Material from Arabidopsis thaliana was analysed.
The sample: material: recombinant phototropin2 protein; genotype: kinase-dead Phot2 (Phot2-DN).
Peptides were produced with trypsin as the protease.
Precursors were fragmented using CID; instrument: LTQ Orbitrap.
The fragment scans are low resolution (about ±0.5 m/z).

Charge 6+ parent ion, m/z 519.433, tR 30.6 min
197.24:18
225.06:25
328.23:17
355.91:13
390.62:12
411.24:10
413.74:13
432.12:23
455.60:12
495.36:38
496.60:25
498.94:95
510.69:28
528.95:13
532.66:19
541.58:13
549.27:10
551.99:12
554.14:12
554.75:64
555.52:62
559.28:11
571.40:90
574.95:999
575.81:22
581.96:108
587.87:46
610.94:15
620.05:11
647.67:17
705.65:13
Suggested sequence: ELPDANTRPEDLW[Oxidation]AAHSKPVYPLPHNK
Posterior probability: 0.15
Competing matches: ELPDANTRPEDLWAAH[Oxidation]SKPVYPLPHNK (confidence 0.05); ELPDANTRP[Oxidation]EDLWAAHSKPVYPLPHNK (confidence 0.05); ELP[Oxidation]DANTRPEDLWAAHSKPVYPLPHNK (confidence 0.05); none of these (confidence 0.70)
Neutral mass: 3110.554 Da
What each peak is under the best match: 225.06: b2-H2O; 495.36: y4; 581.96: y15-H2O³⁺